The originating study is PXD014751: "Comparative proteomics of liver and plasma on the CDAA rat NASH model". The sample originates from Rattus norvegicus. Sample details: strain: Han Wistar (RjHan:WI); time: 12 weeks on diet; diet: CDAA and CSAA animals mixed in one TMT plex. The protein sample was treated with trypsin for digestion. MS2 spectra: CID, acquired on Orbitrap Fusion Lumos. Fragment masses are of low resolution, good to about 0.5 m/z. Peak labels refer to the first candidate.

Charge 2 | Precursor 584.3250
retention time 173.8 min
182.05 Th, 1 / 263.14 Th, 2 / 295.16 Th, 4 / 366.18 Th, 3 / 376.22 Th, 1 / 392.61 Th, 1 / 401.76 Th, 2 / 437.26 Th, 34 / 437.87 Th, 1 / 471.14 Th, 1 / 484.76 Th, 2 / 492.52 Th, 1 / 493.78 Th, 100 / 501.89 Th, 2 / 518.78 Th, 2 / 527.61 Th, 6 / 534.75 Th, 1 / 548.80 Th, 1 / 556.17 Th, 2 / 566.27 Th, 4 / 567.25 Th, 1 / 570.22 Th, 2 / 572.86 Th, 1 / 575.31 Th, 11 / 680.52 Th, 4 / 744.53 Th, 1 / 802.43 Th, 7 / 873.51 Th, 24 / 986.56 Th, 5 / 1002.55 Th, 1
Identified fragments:
y(1) +Y: 182.05
y(2) +L: 295.16
y(3) +A: 366.18
b(6): 802.43
b(7) +A: 873.51
b(8) +L: 986.56
precursor-H2O++: 575.31
Peptide call: (tmt)-ELGSSVALY - 0.75
Precursor neutral mass: 1166.635 Da